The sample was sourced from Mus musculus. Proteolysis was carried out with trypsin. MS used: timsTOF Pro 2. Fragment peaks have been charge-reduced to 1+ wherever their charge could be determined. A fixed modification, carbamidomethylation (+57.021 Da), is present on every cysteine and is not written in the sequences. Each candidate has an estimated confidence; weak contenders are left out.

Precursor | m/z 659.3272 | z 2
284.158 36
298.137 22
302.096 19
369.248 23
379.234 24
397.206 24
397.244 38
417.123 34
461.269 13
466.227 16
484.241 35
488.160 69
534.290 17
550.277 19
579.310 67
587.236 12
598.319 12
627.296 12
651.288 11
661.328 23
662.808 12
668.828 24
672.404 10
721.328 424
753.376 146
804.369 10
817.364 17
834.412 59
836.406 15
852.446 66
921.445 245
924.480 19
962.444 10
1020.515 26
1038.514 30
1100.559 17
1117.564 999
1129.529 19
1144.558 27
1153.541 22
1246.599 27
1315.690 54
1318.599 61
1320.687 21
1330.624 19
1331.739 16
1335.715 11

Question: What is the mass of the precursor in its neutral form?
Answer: First m/z − 1.00728, then × 2: 1316.640 Da.

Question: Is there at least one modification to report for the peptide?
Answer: No reportable modification.

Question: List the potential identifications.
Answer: AEPVSLPCTSTR, 0.99

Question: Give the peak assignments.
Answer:
  1117.564 y10
  721.328 y6
  921.445 y8
  579.310 b6-H2O
  834.412 y7
  397.244 internal PVSL
  284.158 internal PVS
  484.241 b5
  1246.599 y11
  1020.515 y9
  397.206 b4
  298.137 b3
  550.277 y10-H2O(2+)
  466.227 b5-H2O
  836.406 b8-H2O

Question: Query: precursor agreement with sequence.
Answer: The m/z calculates to 659.3270, so the error is +0.3 ppm.